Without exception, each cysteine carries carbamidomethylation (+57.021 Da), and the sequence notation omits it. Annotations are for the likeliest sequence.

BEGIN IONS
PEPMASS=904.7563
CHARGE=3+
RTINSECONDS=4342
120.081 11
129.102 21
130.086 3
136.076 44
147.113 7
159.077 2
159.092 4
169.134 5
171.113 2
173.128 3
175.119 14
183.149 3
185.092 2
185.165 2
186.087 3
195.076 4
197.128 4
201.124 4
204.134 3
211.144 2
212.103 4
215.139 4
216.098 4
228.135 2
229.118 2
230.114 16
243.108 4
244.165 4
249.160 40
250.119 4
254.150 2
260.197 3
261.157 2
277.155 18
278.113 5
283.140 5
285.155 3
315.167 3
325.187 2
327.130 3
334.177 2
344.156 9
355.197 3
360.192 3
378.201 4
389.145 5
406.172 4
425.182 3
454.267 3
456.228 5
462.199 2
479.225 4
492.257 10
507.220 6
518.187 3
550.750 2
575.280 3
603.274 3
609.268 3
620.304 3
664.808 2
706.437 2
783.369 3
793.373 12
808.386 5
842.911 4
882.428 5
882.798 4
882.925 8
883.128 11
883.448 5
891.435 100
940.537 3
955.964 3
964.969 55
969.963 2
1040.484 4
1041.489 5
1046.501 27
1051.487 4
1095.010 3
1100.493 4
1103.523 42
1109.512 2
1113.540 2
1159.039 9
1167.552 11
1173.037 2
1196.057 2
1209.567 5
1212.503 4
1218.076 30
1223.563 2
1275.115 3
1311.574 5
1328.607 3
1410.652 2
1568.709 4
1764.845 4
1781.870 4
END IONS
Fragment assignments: 175.119 [y1] | 492.257 [y4] | 808.386 [y6] | 1100.493 [y8] | 550.750 [y8++] | 1328.607 [y10] | 664.808 [y10++] | 793.373 [y13++] | 842.911 [y14++] | 1781.870 [y15] | 891.435 [y15++] | 964.969 [y16++] | 1046.501 [y17++] | 1103.523 [y18++] | 1167.552 [y19++] | 1218.076 [y20++] | 277.155 [b2] | 378.201 [b3] | 620.304 [b5] | 783.369 [b6] | 1212.503 [y9-NH3] | 1311.574 [y10-NH3] | 1410.652 [y11-NH3] | 1568.709 [y13-NH3] | 1764.845 [y15-NH3] | 882.428 [y15-H2O++] | 882.925 [y15-NH3++] | 955.964 [y16-H2O++] | 1095.010 [y18-NH3++] | 1209.567 [y20-NH3++] | 360.192 [b3-H2O] | 603.274 [b5-NH3] | 249.160 [a2] | 159.077 [internal-GT] | 169.134 [internal-PV-CO] | 173.128 [internal-TV-CO] | 197.128 [internal-PV] | 201.124 [internal-TV] | 212.103 [internal-TQ-H2O] | 215.139 [internal-IT] | 229.118 [internal-VE] | 230.114 [internal-TQ] | 243.108 [internal-QN] | 250.119 [internal-NY-CO] | 254.150 [internal-PVG] | 278.113 [internal-NY] | 344.156 [internal-TQN] | 355.197 [internal-PVGT] | 406.172 [internal-QNY] | 425.182 [internal-NYF] | 454.267 [internal-PVGTV] | 507.220 [internal-TQNY] | 120.081 [imm. F] | 136.076 [imm. Y]
First choice: YITQNYFPVGTVVEYECRPGYR picked at isotope +1 - 90%
Modified residues: only the fixed ones
Explained intensity: 76%
Bonds covered: 13 of 21
Protein: Complement decay-accelerating factor (CD55, P08174)
Location: 113-134
Precursor neutral mass: 2711.247 Da (M+1 peak)

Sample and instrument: Derived from Homo sapiens. Note that fragmentation was by HCD.